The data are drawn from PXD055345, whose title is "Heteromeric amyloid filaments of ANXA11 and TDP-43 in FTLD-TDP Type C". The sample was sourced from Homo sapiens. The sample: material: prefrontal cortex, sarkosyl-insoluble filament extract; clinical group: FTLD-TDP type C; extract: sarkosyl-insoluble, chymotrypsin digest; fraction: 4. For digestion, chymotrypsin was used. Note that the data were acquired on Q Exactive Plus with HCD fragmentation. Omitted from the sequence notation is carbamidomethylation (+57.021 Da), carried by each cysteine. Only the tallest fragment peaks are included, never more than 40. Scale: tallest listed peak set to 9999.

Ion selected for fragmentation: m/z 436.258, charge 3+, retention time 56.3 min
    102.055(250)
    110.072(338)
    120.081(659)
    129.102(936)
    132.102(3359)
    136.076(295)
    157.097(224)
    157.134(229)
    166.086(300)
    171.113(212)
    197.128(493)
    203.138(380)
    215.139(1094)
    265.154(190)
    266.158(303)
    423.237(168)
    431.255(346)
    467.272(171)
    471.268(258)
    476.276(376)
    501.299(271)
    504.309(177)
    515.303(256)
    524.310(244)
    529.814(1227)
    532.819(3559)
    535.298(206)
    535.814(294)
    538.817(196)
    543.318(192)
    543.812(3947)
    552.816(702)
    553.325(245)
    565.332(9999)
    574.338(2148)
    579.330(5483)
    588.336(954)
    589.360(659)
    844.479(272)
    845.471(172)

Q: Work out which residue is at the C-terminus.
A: That is leucine or isoleucine (L/I).

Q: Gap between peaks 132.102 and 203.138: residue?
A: A difference of 71.036 is observed; it matches alanine (A), residue mass 71.037.

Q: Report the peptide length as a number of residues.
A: The peptide is 13 residues long.

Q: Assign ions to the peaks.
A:
102.055	a(1)
132.102	y(1)
171.113	internal LG
203.138	y(2)
215.139	a(2)
431.255	b(8)-18^2
504.309	y(10)^2
515.303	b(10)-18^2
524.310	b(10)^2
532.819	y(11)^2
535.298	b(5)-18
543.812	b(11)-18^2
552.816	b(11)^2
579.330	b(12)-18^2
588.336	b(12)^2
589.360	y(12)^2

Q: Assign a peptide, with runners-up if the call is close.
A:
1. ELGPRGIRPAGAL (near certain)

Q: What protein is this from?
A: Protoporphyrinogen oxidase (PPOX, P50336), residues 55 to 67.

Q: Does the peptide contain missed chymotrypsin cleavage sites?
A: The chain stayed uncut after L2, which makes 1.